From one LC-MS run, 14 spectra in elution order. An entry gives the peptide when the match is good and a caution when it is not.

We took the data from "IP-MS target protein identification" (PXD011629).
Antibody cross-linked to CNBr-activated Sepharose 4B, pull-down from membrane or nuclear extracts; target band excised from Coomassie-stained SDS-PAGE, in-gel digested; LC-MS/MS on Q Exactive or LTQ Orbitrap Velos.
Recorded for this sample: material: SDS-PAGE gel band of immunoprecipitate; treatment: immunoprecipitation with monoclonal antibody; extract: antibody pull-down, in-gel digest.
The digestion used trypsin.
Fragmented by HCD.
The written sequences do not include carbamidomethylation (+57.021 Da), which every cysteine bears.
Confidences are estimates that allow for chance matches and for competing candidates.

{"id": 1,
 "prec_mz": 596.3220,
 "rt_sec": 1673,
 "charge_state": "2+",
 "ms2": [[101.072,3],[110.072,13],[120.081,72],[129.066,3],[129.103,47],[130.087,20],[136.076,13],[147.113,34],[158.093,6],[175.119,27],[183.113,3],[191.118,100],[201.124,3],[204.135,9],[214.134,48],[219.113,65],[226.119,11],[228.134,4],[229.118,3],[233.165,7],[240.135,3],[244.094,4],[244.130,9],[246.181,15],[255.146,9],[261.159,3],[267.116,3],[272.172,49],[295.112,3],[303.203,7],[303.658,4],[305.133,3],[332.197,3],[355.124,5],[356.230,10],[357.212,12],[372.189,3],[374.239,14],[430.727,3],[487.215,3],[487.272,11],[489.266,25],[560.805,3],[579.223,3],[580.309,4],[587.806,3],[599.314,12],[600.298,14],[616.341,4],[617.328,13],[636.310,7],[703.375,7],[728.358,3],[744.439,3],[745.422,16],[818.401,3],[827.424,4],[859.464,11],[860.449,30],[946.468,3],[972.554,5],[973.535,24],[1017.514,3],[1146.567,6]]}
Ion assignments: 147.113: y1 | 246.181: y2 | 374.239: y3 | 489.266: y4 | 617.328: y5 | 745.422: y6 | 860.449: y7 | 430.727: y7 2+ | 973.535: y8 | 487.272: y8 2+ | 560.805: y9 2+ | 219.113: b2 | 332.197: b3 | 703.375: b6 | 818.401: b7 | 946.468: b8 | 129.103: y1-H2O | 130.087: y1-NH3 | 356.230: y3-H2O | 357.212: y3-NH3 | 600.298: y5-NH3 | 191.118: a2 | 587.806: precursor-NH3 2+ | 201.124: internal-LD-CO | 228.134: internal-QV | 229.118: internal-LD | 233.165: internal-FL-CO | 244.094: internal-QN(deam) | 244.130: internal-DK | 261.159: internal-FL | 372.189: internal-DKQ | 487.215: internal-DKQN(deam) | 101.072: imm. Q | 120.081: imm. F
Assignment: AFLDKQN(deam)QVK (almost certain)
PTMs: deamidation on N7
Error: -0.1 ppm

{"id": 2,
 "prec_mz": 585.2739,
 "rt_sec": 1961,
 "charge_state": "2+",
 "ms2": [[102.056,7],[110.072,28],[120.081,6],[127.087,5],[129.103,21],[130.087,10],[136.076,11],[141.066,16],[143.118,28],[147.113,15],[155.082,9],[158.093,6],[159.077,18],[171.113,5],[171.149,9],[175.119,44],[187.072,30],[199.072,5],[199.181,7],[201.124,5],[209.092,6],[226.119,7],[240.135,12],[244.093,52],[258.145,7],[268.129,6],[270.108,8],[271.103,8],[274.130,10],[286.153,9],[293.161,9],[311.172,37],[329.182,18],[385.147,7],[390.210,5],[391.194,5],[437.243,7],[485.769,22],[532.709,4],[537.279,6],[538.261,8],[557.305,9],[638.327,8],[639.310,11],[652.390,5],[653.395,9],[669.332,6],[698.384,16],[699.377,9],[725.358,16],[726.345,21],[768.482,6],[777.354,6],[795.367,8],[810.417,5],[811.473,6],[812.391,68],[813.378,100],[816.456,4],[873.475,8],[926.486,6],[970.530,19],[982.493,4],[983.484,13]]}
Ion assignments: 175.119: y1 | 391.194: y3 | 538.261: y4 | 639.310: y5 | 726.345: y6 | 813.378: y7 | 983.484: y9 | 187.072: b2 | 244.093: b3 | 158.093: y1-NH3 | 286.153: y2-H2O | 795.367: y7-H2O | 159.077: a2 | 240.135: internal-GIS-H2O | 258.145: internal-GIS | 120.081: imm. F
Assignment: ADGISSTFSQ(deam)R (more likely than not)

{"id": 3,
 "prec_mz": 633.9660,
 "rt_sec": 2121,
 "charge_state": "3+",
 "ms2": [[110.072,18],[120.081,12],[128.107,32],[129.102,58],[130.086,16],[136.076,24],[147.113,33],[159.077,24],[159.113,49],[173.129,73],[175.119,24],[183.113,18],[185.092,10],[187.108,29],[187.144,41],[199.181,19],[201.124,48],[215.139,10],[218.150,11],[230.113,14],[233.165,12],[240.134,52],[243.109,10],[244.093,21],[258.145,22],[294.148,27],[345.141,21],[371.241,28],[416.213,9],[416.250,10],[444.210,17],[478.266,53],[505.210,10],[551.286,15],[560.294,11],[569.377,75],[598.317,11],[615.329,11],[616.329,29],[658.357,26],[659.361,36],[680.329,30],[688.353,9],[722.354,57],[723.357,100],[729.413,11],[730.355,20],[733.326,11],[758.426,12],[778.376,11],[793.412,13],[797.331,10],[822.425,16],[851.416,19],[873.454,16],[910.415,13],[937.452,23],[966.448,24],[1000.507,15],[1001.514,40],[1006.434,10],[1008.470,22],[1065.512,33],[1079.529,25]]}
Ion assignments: 147.113: y1 | 294.148: y2 | 551.286: y5 | 680.329: y6 | 793.412: y7 | 215.139: b2 | 371.241: b3 | 1006.434: b8 | 129.102: y1-H2O | 130.086: y1-NH3 | 416.250: y4-CH4SO | 616.329: y6-CH4SO | 729.413: y7-CH4SO | 187.144: a2
Assignment: TIRPMDM(diox)ETIEASVM(ox)K (less likely); or TIRPM(diox)DMETIEASVM(ox)K (less likely)

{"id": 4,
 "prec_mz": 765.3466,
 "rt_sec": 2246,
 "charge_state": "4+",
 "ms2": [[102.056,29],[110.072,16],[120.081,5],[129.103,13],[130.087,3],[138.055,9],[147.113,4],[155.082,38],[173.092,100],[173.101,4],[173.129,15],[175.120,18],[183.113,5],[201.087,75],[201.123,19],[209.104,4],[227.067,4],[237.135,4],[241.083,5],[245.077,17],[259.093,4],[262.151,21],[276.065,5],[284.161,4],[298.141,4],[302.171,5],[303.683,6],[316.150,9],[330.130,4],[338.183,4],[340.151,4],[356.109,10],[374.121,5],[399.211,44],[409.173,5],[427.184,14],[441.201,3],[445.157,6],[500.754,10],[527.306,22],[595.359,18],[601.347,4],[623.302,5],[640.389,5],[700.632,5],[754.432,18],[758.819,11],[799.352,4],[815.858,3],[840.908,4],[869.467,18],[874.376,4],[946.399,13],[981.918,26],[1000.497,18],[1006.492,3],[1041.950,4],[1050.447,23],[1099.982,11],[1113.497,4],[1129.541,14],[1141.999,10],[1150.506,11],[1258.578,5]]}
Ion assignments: 175.120: y1 | 262.151: y2 | 399.211: y3 | 527.306: y4 | 640.389: y5 | 754.432: y6 | 869.467: y7 | 1000.497: y8 | 500.754: y8 2+ | 1129.541: y9 | 1258.578: y10 | 815.858: y13 2+ | 946.399: y15 2+ | 981.918: y16 2+ | 1050.447: y17 2+ | 700.632: y17 3+ | 1099.982: y18 2+ | 1150.506: y19 2+ | 201.087: b2 | 330.130: b3 | 445.157: b4 | 1141.999: y19-NH3 2+ | 173.092: a2 | 173.129: internal-LS-CO | 183.113: internal-LS-H2O | 201.123: internal-LS | 209.104: internal-HA | 227.067: internal-ED-H2O | 237.135: internal-VH | 241.083: internal-EE-H2O | 245.077: internal-ED | 259.093: internal-EE | 284.161: internal-SIT-H2O | 298.141: internal-DLS-H2O | 302.171: internal-SIT | 316.150: internal-DLS | 338.183: internal-TVH | 356.109: internal-EED-H2O | 374.121: internal-EED | 102.056: imm. E | 110.072: imm. H
Assignment: AEEDLSITVHATCENEEEMDNLKHSR picked at isotope +1 (almost certain)
PTMs: only the fixed ones

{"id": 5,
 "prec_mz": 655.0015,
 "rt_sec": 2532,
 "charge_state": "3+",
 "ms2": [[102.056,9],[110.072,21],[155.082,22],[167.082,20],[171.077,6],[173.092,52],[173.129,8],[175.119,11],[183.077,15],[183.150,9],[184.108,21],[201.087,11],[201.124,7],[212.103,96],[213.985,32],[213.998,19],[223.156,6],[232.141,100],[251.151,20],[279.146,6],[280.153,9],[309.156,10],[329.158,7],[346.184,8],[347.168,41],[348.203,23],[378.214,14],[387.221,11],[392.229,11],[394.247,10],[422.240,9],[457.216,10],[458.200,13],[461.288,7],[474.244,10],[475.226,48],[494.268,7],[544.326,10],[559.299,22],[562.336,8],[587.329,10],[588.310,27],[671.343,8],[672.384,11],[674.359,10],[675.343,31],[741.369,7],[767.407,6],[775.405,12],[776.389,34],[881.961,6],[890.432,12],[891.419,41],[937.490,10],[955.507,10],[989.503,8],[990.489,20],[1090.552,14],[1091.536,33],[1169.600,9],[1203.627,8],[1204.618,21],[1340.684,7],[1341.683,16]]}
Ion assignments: 175.119: y1 | 232.141: y2 | 347.168: y3 | 475.226: y4 | 588.310: y5 | 675.343: y6 | 776.389: y7 | 891.419: y8 | 990.489: y9 | 1091.536: y10 | 1204.618: y11 | 1341.683: y12 | 671.343: y12 2+ | 881.961: y16 2+ | 201.087: b2 | 329.158: y3-H2O | 457.216: y4-H2O | 458.200: y4-NH3 | 767.407: y14-H2O 2+ | 183.077: b2-H2O | 741.369: b7-H2O | 955.507: b9-H2O | 1169.600: b11-H2O | 102.056: a1 | 173.092: a2 | 173.129: internal-TV-CO | 184.108: internal-PN-CO | 201.124: internal-TV | 212.103: internal-PN | 223.156: internal-IH-CO | 251.151: internal-IH | 309.156: internal-PNP | 348.203: internal-PIH | 422.240: internal-PNPI | 461.288: internal-PIHL | 559.299: internal-PNPIH | 562.336: internal-PIHLT | 672.384: internal-PNPIHL | 110.072: imm. H
Assignment: EAPNPIHLTVDTSLQN(deam)GR (highly likely)
PTMs: deamidation on N16
Error: +1.0 ppm

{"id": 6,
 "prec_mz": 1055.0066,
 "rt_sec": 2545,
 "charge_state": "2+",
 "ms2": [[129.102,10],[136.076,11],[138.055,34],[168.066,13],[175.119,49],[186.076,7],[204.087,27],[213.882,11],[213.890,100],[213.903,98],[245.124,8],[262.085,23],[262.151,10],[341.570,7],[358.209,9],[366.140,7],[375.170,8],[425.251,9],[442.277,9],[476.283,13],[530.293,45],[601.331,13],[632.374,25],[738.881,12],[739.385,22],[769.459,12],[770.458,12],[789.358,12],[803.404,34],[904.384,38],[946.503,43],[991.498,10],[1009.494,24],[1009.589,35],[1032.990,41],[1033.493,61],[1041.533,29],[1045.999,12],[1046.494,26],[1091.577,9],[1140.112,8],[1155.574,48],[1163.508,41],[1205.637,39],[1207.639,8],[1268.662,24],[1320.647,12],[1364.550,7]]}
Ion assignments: 175.119: y1 | 262.151: y2 | 476.283: y4 | 632.374: y6 | 1091.577: y9 | 1205.637: y10 | 1320.647: y11 | 738.881: y12 2+ | 803.404: y13 2+ | 262.085: b2 | 375.170: b3 | 789.358: b6 | 904.384: b7 | 1364.550: b10 | 245.124: y2-NH3 | 358.209: y3-NH3 | 946.503: y8-NH3 | 1045.999: precursor-H2O 2+ | 1046.494: precursor-NH3 2+ | 739.385: y12 2+ 13C
Assignment: TCLEERDNQW(diox)LGVTLSR (highly likely)
PTMs: dioxidation on W10
Error: +1.4 ppm

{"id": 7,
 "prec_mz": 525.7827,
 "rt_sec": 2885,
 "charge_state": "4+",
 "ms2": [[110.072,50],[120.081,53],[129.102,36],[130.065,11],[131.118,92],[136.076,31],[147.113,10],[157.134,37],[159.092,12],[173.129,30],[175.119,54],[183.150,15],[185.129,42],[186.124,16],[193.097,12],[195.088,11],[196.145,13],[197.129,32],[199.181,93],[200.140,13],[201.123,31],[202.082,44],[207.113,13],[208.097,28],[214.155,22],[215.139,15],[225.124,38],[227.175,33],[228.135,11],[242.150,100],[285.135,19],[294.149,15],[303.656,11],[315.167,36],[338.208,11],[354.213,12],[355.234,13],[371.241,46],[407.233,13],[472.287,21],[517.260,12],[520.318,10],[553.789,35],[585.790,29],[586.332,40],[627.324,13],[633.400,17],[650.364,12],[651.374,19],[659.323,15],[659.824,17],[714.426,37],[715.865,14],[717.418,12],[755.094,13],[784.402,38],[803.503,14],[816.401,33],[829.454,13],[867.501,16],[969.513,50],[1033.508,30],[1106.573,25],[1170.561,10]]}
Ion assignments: 175.119: y1 | 371.241: y3 | 186.124: y3 2+ | 472.287: y4 | 586.332: y5 | 714.426: y6 | 829.454: y7 | 1033.508: y9 | 517.260: y9 2+ | 1170.561: y10 | 585.790: y10 2+ | 659.323: y11 2+ | 715.865: y12 2+ | 816.401: y14 2+ | 242.150: b2 | 355.234: b3 | 354.213: y3-NH3 | 228.135: y4-NH3 2+ | 969.513: y9-CH4SO | 1106.573: y10-CH4SO | 553.789: y10-CH4SO 2+ | 784.402: y14-CH4SO 2+ | 225.124: b2-NH3 | 338.208: b3-NH3 | 627.324: b11-NH3 2+ | 214.155: a2 | 173.129: internal-LS-CO | 195.088: internal-HG | 197.129: internal-PV | 199.181: internal-LL-CO | 201.123: internal-LS | 202.082: internal-SN | 227.175: internal-LL | 285.135: internal-FH | 315.167: internal-LSN | 110.072: imm. H | 120.081: imm. F | 659.824: y11 2+ 13C
Assignment: LQLLSNLFHGM(ox)DKNTPVR picked at isotope +1 (almost certain)
PTMs: oxidation on M11

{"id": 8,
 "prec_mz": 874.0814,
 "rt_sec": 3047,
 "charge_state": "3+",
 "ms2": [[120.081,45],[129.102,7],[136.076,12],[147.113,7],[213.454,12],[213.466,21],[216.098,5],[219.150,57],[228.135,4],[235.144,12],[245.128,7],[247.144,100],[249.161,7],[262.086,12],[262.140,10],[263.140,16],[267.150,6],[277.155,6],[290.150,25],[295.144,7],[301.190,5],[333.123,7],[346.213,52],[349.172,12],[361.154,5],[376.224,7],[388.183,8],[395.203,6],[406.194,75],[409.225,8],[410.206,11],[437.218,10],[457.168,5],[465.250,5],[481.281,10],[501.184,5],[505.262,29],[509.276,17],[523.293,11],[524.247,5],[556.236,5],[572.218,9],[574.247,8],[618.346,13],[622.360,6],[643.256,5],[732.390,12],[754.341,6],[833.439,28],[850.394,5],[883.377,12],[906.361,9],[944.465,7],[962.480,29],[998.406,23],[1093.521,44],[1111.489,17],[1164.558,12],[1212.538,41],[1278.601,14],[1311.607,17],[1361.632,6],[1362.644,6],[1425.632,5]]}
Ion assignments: 147.113: y1 | 262.140: y2 | 349.172: y3 | 406.194: y4 | 505.262: y5 | 618.346: y6 | 732.390: y7 | 833.439: y8 | 962.480: y9 | 1093.521: y10 | 1164.558: y11 | 1278.601: y12 | 1425.632: y13 | 247.144: b2 | 346.213: b3 | 509.276: b4 | 622.360: b5 | 129.102: y1-H2O | 388.183: y4-H2O | 944.465: y9-H2O | 1361.632: y13-CH4SO | 754.341: y14-NH3 2+ | 219.150: a2 | 481.281: a4 | 216.098: internal-TN | 228.135: internal-NL | 235.144: internal-VY-CO | 249.161: internal-YI-CO | 262.086: internal-M(ox)N | 263.140: internal-VY | 277.155: internal-YI | 333.123: internal-M(ox)NA | 361.154: internal-VM(ox)N | 376.224: internal-VYI | 410.206: internal-FVY | 523.293: internal-FVYI | 120.081: imm. F | 136.076: imm. Y | 1362.644: y13-CH4SO 13C
Assignment: VFVYIN(deam)SGSGAVM(ox)NAMETNLVGSDK (more likely than not); or VFVYINSGSGAVM(ox)NAMETNLVGSDK picked at isotope +1 (less likely)

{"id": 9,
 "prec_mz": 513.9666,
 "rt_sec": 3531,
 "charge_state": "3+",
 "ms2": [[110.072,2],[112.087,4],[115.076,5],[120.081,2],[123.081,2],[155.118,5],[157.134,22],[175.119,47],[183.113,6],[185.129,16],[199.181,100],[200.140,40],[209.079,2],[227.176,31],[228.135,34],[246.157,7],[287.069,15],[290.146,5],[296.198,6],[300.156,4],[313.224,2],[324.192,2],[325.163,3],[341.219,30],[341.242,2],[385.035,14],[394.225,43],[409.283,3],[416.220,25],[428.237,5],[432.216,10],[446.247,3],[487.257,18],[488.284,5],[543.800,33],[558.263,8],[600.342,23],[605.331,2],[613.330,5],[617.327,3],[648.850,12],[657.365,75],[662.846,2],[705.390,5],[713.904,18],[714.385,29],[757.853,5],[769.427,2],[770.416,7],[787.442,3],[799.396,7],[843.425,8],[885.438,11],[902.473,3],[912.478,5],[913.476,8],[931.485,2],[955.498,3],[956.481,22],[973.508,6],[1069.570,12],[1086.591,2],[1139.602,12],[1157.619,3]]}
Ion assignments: no ion series assigned
Assignment: unassigned

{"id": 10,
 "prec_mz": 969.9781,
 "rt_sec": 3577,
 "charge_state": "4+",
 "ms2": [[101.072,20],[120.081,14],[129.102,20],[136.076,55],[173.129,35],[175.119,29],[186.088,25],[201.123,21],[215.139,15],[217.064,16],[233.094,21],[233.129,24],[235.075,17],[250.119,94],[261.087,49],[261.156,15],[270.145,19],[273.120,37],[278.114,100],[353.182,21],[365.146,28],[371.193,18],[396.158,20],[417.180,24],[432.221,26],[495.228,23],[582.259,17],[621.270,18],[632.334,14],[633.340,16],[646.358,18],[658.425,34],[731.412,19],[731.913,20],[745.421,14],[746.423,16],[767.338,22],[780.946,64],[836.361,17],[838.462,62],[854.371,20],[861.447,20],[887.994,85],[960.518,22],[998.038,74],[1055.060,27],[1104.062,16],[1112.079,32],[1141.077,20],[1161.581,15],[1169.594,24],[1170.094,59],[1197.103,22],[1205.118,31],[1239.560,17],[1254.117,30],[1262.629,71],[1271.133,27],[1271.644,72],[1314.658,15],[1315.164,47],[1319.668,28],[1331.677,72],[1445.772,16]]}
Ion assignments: 175.119: y1 | 658.425: y6 | 646.358: y12 2+ | 731.412: y14 2+ | 780.946: y15 2+ | 838.462: y16 2+ | 887.994: y17 2+ | 998.038: y19 2+ | 1055.060: y20 2+ | 1112.079: y21 2+ | 1169.594: y22 2+ | 1205.118: y23 2+ | 1262.629: y24 2+ | 201.123: b2 | 582.259: b5 | 767.338: b7 | 854.371: b8 | 1239.560: b12 | 960.518: y18-H2O 2+ | 1254.117: y24-NH3 2+ | 270.145: b3-H2O | 371.193: b4-CH4SO | 417.180: b4-H2O | 621.270: b6-H2O | 836.361: b8-H2O | 173.129: a2 | 186.088: internal-GQ | 217.064: internal-SM(ox)-H2O | 235.075: internal-SM(ox) | 273.120: internal-GQS | 495.228: internal-LSM(ox)F | 101.072: imm. Q | 120.081: imm. F | 136.076: imm. Y | 731.913: y14 2+ 13C | 1170.094: y22 2+ 13C
Assignment: SLSM(ox)FGQSISGQIDADNNGYVDVAVGAFRSDSAVLLR picked at isotope +1 (almost certain)
PTMs: oxidation on M4

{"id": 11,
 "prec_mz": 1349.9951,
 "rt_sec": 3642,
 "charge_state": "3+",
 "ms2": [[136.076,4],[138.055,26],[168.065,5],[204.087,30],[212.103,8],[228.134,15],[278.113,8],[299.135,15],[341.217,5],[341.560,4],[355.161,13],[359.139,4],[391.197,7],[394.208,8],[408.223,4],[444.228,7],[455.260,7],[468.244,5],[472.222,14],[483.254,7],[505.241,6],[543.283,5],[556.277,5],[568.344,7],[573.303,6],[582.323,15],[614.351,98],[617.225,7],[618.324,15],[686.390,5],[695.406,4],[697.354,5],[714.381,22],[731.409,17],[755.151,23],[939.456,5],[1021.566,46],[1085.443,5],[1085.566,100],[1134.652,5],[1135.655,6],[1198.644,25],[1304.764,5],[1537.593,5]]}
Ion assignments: 614.351: y5 | 1085.566: y10 | 543.283: y10 2+ | 1198.644: y11 | 278.113: b2 | 391.197: b3 | 505.241: b4 | 618.324: b5 | 731.409: b6 | 1021.566: y10-CH4SO | 1134.652: y11-CH4SO | 1304.764: y13-CH4SO | 714.381: b6-NH3 | 212.103: internal-PN | 228.134: internal-NL | 299.135: internal-PNS | 341.217: internal-LNL | 355.161: internal-PEQ | 359.139: internal-PGM(ox)G | 455.260: internal-NLNL | 468.244: internal-IPEQ | 472.222: internal-PGM(ox)GI | 483.254: internal-PNSLA | 582.323: internal-PNSLAV | 617.225: internal-PGMSED | 136.076: imm. Y | 1135.655: y11-CH4SO 13C
Assignment: YNLNLLPGMSEDGVEYDDLEPNSLAVIPGM(ox)GIPEQLK picked at isotope +1 (about even); or YNLNLLPGMSEDGVEYDDLEPNSLAVIP(ox)GMGIPEQLK picked at isotope +1 (less likely)

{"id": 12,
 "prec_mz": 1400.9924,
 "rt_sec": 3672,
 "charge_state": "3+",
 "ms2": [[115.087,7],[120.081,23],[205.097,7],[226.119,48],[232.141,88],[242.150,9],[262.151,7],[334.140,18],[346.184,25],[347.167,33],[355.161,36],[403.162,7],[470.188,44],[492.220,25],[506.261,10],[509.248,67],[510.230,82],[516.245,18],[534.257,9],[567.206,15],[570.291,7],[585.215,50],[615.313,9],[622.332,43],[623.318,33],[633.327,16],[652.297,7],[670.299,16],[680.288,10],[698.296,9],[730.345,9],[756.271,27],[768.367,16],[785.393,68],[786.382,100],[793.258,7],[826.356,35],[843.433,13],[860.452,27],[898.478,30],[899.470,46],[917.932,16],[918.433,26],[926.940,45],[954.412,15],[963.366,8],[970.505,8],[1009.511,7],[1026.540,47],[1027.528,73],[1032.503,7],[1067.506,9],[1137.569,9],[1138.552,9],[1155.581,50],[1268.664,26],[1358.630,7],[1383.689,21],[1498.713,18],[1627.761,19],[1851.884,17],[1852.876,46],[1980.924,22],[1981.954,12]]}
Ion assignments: 232.141: y2 | 347.167: y3 | 510.230: y4 | 623.318: y5 | 786.382: y6 | 899.470: y7 | 970.505: y8 | 1027.528: y9 | 1155.581: y10 | 1268.664: y11 | 1383.689: y12 | 1498.713: y13 | 1627.761: y14 | 1852.876: y16 | 926.940: y16 2+ | 1980.924: y18 | 205.097: b2 | 334.140: b3 | 534.257: b5 | 633.327: b6 | 860.452: b8 | 1032.503: b10 | 492.220: y4-H2O | 1138.552: y10-NH3 | 917.932: y16-H2O 2+ | 918.433: y16-NH3 2+ | 403.162: b4-H2O | 516.245: b5-H2O | 615.313: b6-H2O | 730.345: b7-NH3 | 843.433: b8-NH3 | 506.261: a5 | 226.119: internal-PQ | 242.150: internal-LQ | 355.161: internal-PQE | 470.188: internal-PQED | 585.215: internal-PQEDD | 698.296: internal-PQEDDL | 120.081: imm. F
Assignment: FGESIVNLGDIDNDGFEDVAIGAPQEDDLQGAIYIYN(deam)GR (less likely); or FGESIVNLGDIDNDGFEDVAIGAPQEDDLQ(deam)GAIYIYNGR (less likely)

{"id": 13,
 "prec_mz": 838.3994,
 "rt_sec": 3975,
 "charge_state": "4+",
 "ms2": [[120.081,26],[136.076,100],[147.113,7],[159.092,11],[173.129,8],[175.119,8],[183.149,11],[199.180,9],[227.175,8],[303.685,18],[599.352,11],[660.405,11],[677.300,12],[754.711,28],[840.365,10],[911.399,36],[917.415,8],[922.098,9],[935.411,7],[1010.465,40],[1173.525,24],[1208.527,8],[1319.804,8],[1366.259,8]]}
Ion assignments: 147.113: y1 | 935.411: y7 | 1208.527: y9 | 677.300: b5 | 840.365: b6 | 911.399: b7 | 1010.465: b8 | 1173.525: b9 | 199.180: internal-LL-CO | 227.175: internal-LL | 136.076: imm. Y | 159.092: imm. W
Assignment: RQNYDYAVYLLTVLYHESWNTEEWEK picked at isotope +1 (highly likely)
PTMs: none

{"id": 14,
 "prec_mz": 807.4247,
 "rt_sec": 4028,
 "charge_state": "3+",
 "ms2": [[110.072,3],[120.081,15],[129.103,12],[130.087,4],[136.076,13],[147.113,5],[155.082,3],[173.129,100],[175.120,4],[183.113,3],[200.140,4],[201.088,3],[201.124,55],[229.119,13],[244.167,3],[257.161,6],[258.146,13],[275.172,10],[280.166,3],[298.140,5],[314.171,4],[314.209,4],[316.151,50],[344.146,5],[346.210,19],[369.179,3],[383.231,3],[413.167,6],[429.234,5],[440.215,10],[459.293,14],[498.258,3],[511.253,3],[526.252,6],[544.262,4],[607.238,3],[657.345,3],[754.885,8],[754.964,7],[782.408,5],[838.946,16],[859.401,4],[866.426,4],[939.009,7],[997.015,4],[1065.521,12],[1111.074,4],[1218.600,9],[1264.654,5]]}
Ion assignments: 175.120: y1 | 782.408: y13 2+ | 838.946: y14 2+ | 939.009: y16 2+ | 201.124: b2 | 316.151: b3 | 429.234: b4 | 544.262: b5 | 183.113: b2-H2O | 298.140: b3-H2O | 526.252: b5-H2O | 173.129: a2 | 201.088: internal-AQ(deam) | 229.119: internal-LD | 314.171: internal-IAQ(deam) | 314.209: internal-SII | 344.146: internal-DLD | 136.076: imm. Y
Assignment: SLDLDSIIDAVRTQYELIAQ(deam)R (about even); or SLDLDSIIDAVRTQ(deam)YELIAQR (less likely)